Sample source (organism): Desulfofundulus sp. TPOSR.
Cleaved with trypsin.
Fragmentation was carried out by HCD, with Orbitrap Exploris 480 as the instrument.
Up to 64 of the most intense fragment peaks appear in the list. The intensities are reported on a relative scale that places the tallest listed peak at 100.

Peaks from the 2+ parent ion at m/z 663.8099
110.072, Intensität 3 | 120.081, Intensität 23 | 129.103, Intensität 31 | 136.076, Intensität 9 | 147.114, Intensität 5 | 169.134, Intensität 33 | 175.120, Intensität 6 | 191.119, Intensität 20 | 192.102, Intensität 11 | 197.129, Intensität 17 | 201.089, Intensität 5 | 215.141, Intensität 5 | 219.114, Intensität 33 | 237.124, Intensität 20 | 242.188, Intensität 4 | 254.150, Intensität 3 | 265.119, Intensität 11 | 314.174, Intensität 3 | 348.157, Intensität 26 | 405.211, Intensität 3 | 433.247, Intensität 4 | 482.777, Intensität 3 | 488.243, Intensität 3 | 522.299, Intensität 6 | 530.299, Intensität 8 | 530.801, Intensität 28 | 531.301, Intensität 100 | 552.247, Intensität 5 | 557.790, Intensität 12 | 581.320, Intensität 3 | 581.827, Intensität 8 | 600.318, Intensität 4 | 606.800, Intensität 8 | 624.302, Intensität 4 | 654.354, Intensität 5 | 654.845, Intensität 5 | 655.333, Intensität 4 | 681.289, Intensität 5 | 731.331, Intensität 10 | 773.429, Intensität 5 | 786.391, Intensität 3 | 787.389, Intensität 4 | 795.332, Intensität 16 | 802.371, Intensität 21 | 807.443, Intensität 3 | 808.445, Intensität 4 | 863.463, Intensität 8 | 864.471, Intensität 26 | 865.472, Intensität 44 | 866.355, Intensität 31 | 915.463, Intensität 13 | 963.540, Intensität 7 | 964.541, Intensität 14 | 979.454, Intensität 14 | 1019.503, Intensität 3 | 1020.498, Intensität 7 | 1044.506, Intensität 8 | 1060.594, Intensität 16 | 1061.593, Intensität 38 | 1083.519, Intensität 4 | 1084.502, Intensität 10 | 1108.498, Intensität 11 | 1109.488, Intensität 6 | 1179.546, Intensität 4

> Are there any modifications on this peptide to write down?
Yes. Modification(s): oxidation on M8.

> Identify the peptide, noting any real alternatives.
FAEIANEM[+15.9949]TER
ID confidence: 99%

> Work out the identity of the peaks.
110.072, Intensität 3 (unassigned) | 120.081, Intensität 23 (F immonium) | 129.103, Intensität 31 (unassigned) | 136.076, Intensität 9 (unassigned) | 147.114, Intensität 5 (unassigned) | 169.134, Intensität 33 (unassigned) | 175.120, Intensität 6 (y1+) | 191.119, Intensität 20 (a2+) | 192.102, Intensität 11 (unassigned) | 197.129, Intensität 17 (unassigned) | 201.089, Intensität 5 (unassigned) | 215.141, Intensität 5 (unassigned) | 219.114, Intensität 33 (b2+) | 237.124, Intensität 20 (unassigned) | 242.188, Intensität 4 (unassigned) | 254.150, Intensität 3 (unassigned) | 265.119, Intensität 11 (unassigned) | 314.174, Intensität 3 (internal-AEI) | 348.157, Intensität 26 (b3+) | 405.211, Intensität 3 (y3+) | 433.247, Intensität 4 (unassigned) | 482.777, Intensität 3 (unassigned) | 488.243, Intensität 3 (unassigned) | 522.299, Intensität 6 (unassigned) | 530.299, Intensität 8 (unassigned) | 530.801, Intensität 28 (unassigned) | 531.301, Intensität 100 (unassigned) | 552.247, Intensität 5 (y4+) | 557.790, Intensität 12 (unassigned) | 581.320, Intensität 3 (unassigned) | 581.827, Intensität 8 (unassigned) | 600.318, Intensität 4 (unassigned) | 606.800, Intensität 8 (unassigned) | 624.302, Intensität 4 (unassigned) | 654.354, Intensität 5 (unassigned) | 654.845, Intensität 5 (unassigned) | 655.333, Intensität 4 (unassigned) | 681.289, Intensität 5 (y5+) | 731.331, Intensität 10 (y6-CH4SO+) | 773.429, Intensität 5 (unassigned) | 786.391, Intensität 3 (unassigned) | 787.389, Intensität 4 (unassigned) | 795.332, Intensität 16 (y6+) | 802.371, Intensität 21 (y7-CH4SO+) | 807.443, Intensität 3 (unassigned) | 808.445, Intensität 4 (unassigned) | 863.463, Intensität 8 (unassigned) | 864.471, Intensität 26 (unassigned) | 865.472, Intensität 44 (unassigned) | 866.355, Intensität 31 (unassigned) | 915.463, Intensität 13 (y8-CH4SO+) | 963.540, Intensität 7 (unassigned) | 964.541, Intensität 14 (unassigned) | 979.454, Intensität 14 (y8+) | 1019.503, Intensität 3 (unassigned) | 1020.498, Intensität 7 (unassigned) | 1044.506, Intensität 8 (y9-CH4SO+) | 1060.594, Intensität 16 (unassigned) | 1061.593, Intensität 38 (unassigned) | 1083.519, Intensität 4 (unassigned) | 1084.502, Intensität 10 (unassigned) | 1108.498, Intensität 11 (y9+) | 1109.488, Intensität 6 (unassigned) | 1179.546, Intensität 4 (y10+)

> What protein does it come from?
Hydrogenase iron-sulfur subunit (GFC01_12505, A0A6N7ISM8, Desulfofundulus thermobenzoicus), residues 115 to 125; number of other genes with the same peptide: 1.

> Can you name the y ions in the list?
y1, y3, y4, y5, y6, y8, y9 and y10.

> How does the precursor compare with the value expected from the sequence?
The deviation from the calculated m/z of 663.8034 is +9.9 ppm.

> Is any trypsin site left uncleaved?
No site was missed.